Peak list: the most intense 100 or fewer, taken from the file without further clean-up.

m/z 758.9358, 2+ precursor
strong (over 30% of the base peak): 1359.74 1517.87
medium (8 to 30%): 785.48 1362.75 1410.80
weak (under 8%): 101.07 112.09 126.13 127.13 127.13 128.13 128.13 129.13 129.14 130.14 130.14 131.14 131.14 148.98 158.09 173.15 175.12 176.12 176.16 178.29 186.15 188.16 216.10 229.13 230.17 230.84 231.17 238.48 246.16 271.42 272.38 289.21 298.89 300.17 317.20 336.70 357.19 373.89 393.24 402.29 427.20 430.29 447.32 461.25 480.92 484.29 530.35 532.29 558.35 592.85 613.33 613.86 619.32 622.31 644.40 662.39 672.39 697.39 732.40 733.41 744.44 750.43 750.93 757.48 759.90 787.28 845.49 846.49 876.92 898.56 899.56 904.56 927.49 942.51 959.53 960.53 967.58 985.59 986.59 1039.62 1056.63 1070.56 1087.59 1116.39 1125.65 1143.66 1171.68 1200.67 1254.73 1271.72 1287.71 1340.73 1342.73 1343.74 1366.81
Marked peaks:
y1	175.12
y2	246.16
y4	461.25
y5	532.29
y6	619.32
y7	732.40
y8	845.49
y9	959.53
y10	1087.59
y11	1200.67
b1	317.20
b2	430.29
b3	558.35
b4	672.39
b5	785.48
b6	898.56
b7	985.59
b8	1056.63
b9	1143.66
b10	1271.72
y1-NH3	158.09
y2-NH3	229.13
y3-NH3	357.19
y9-NH3	942.51
y10-NH3	1070.56
b7-H2O	967.58
b9-H2O	1125.65
a1	289.21
a2	402.29
a3	530.35
a4	644.40
a5	757.48
imm. Q	101.07
imm. R-NH3	112.09
intact tag	230.17
tag reporter	126.13
tag reporter	127.13
tag reporter	127.13
tag reporter	128.13
tag reporter	128.13
tag reporter	129.13
tag reporter	129.14
tag reporter	130.14
tag reporter	130.14
tag reporter	131.14
tag reporter	131.14
y1 13C	176.12
intact tag 13C	231.17
b6 13C	899.56
y9 13C	960.53
Sequence: (tmt)-SLQNLLSASQAR (99%)
Chemical formula: C61[13C]4H114N19[15N]O21 | Theoretical neutral mass: 1515.8572 Da | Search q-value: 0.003 | From protein: Fumarylacetoacetase (Fah, P35505) | Species: Mus musculus | Precursor neutral mass: 1515.857 Da | Peptide ends: one end was not made by the enzyme | Order not shown by the fragments: none

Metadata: This one is from Mus musculus. Sample details: strain: C57BL/6J background; material: liver; tmt channels: wild type and ob/ob mouse livers. The peptides result from digestion with trypsin. Instrument = Orbitrap Fusion Lumos. The software merged each recognised isotope cluster into one peak at charge 1.